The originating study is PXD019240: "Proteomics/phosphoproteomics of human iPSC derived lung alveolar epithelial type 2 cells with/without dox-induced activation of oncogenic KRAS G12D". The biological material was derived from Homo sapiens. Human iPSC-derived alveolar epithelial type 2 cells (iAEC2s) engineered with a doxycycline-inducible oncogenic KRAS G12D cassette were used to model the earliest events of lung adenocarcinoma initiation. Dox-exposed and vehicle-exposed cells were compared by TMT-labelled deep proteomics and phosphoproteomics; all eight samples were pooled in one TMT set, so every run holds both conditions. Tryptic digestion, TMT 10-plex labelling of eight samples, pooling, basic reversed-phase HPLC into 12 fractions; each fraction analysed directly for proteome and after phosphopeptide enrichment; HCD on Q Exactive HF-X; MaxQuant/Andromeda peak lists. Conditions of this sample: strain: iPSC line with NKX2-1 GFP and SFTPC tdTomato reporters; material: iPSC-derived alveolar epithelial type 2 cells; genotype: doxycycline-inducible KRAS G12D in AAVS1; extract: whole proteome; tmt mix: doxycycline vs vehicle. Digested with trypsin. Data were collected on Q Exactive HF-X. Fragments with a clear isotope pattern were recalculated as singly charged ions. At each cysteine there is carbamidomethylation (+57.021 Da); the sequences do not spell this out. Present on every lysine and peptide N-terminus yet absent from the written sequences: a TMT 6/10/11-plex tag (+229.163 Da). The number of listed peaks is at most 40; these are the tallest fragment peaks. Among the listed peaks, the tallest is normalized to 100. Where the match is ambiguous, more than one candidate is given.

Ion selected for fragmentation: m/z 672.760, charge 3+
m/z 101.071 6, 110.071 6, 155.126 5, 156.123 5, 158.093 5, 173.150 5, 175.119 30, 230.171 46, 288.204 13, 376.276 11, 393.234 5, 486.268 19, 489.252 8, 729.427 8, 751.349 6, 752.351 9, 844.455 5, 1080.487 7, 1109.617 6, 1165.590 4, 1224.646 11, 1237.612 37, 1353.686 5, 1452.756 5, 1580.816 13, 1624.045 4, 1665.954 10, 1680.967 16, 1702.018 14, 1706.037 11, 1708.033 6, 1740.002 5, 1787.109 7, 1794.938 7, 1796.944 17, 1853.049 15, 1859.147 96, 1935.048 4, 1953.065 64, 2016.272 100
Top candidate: YLKQYKEK
How sure: fairly high, 90%
PTMs: only the fixed ones
Calculated monoisotopic mass: 2015.2591 Da
Share of listed intensity explained: 26%
Bonds covered: 2 of 7
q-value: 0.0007
Source protein: DNA repair protein RAD50 (RAD50, Q92878)
Position in protein: 212-219
Protein's organism: Homo sapiens
Peak annotations: 101.071 [Imm-Q]; 230.171 [tag ion]; 376.276 [y1]; 393.234 [b1]; 1624.045 [y7]; 2016.272 [precursor]